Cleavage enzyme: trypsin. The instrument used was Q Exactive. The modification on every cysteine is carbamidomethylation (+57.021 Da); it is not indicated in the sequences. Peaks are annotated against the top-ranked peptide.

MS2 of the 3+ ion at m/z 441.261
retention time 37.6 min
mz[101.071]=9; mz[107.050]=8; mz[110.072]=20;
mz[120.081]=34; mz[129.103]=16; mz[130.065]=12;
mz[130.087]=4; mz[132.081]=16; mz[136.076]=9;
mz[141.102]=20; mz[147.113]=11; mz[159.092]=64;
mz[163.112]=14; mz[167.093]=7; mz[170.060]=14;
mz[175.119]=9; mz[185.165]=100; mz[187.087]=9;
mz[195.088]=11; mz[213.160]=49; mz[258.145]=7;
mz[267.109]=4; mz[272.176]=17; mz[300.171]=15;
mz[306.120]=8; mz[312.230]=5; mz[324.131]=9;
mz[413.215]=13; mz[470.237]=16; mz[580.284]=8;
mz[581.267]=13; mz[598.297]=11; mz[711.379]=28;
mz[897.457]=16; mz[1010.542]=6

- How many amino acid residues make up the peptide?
  A total of 11 residues.

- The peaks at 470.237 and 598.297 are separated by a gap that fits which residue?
  Here the gap is 128.060, a match for glutamine (Q) with its residue mass of 128.059.

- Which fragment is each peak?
  147.113 (y(1)), 413.215 (y(3)), 470.237 (y(4)), 598.297 (y(5)), 711.379 (y(6)), 897.457 (y(7)), 1010.542 (y(8)), 213.160 (b(2)), 312.230 (b(3)), 129.103 (y(1)-H2O), 130.087 (y(1)-NH3), 258.145 (y(2)-H2O), 580.284 (y(5)-H2O), 581.267 (y(5)-NH3), 185.165 (a(2)), 167.093 (int GH-CO), 195.088 (int GH), 267.109 (int HE), 272.176 (int LW-CO), 300.171 (int LW), 306.120 (int GHE-H2O), 324.131 (int GHE), 101.071 (Imm-Q), 110.072 (Imm-H), 159.092 (Imm-W)

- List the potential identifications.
    VLVLWLQGHEK	almost certain

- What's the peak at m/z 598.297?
  What appears at m/z 598.297 is y(5), namely the last 5 residues (QGHEK), charge 1+.